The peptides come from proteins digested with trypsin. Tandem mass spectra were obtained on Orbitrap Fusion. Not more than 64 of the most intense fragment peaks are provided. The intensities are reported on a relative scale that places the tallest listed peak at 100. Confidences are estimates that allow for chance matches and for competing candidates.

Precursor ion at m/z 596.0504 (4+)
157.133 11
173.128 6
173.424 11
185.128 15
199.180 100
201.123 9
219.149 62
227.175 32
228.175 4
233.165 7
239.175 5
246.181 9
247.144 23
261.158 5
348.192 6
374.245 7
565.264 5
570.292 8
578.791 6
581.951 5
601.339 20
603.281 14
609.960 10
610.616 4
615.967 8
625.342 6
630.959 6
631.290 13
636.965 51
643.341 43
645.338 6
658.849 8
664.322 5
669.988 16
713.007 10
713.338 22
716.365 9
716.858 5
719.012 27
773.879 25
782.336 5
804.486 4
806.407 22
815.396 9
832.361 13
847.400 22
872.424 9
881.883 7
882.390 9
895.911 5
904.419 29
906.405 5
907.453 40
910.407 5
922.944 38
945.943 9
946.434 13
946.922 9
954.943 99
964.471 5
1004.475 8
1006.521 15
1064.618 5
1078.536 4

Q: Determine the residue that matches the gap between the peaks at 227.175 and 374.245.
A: With a residue mass of 147.068, phenylalanine (F) matches the gap of 147.070.

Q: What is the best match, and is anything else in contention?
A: LIFVTNM(ox)DDDHASYRELVVK (prob. 99%)

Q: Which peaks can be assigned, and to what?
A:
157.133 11 ?
173.128 6 y(3) 2+
173.424 11 ?
185.128 15 ?
199.180 100 a(2)
201.123 9 int VT
219.149 62 int FV-CO
227.175 32 b(2)
228.175 4 ?
233.165 7 int IF-CO
239.175 5 ?
246.181 9 y(2)
247.144 23 int FV
261.158 5 int IF
348.192 6 int FVT
374.245 7 b(3)
565.264 5 y(14) 3+
570.292 8 ?
578.791 6 ?
581.951 5 ?
601.339 20 y(10) 2+
603.281 14 y(15) 3+
609.960 10 ?
610.616 4 ?
615.967 8 ?
625.342 6 ?
630.959 6 ?
631.290 13 ?
636.965 51 y(16) 3+
643.341 43 ?
645.338 6 ?
658.849 8 y(11) 2+
664.322 5 ?
669.988 16 y(17) 3+
713.007 10 ?
713.338 22 ?
716.365 9 y(12) 2+
716.858 5 ?
719.012 27 y(18) 3+
773.879 25 y(13) 2+
782.336 5 ?
804.486 4 ?
806.407 22 ?
815.396 9 y(14)-CH4SO 2+
832.361 13 ?
847.400 22 y(14) 2+
872.424 9 y(15)-CH4SO 2+
881.883 7 ?
882.390 9 ?
895.911 5 y(15)-NH3 2+
904.419 29 y(15) 2+
906.405 5 ?
907.453 40 ?
910.407 5 ?
922.944 38 y(16)-CH4SO 2+
945.943 9 y(16)-H2O 2+
946.434 13 y(16)-NH3 2+
946.922 9 ?
954.943 99 y(16) 2+
964.471 5 ?
1004.475 8 y(17) 2+
1006.521 15 ?
1064.618 5 y(9)
1078.536 4 ?

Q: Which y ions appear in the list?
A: y2, y3, y9, y10, y11, y12, y13, y14, y15, y16, y17 and y18.